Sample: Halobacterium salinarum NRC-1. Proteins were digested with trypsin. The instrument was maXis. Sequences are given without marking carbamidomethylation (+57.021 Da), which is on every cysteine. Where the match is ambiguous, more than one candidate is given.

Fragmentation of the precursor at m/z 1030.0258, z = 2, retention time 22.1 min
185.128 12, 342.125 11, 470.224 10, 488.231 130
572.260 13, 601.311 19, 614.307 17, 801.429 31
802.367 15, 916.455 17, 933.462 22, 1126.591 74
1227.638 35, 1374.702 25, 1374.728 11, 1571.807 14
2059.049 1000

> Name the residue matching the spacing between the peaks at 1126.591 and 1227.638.
The step is 101.047; threonine (T) has residue mass 101.048 and matches it.

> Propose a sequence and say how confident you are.
IALDSNAFTPIDSLLPEDK
ID confidence: 99%

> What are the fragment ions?
488.231: y4+
601.311: y5+
801.429: y7+
916.455: y8+
1126.591: y10+
1227.638: y11+
1374.702: y12+
185.128: b2+
614.307: b6+
933.462: b9+
1571.807: b15+
470.224: y4-H2O+
2059.049: precursor+
342.125: internal-PED

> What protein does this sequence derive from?
ABC-type transport system periplasmic substrate-binding protein (Probable substrateglycerol-3-phosphate) (ugpB, Q9HHQ8), residues 118 to 136.

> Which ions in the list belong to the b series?
b2, b6, b9 and b15.

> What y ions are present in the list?
y4, y5, y7, y8, y10, y11 and y12.

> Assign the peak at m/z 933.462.
The annotation at m/z 933.462 is b9+, which stands for the first 9 residues (IALDSNAFT), charge 1+.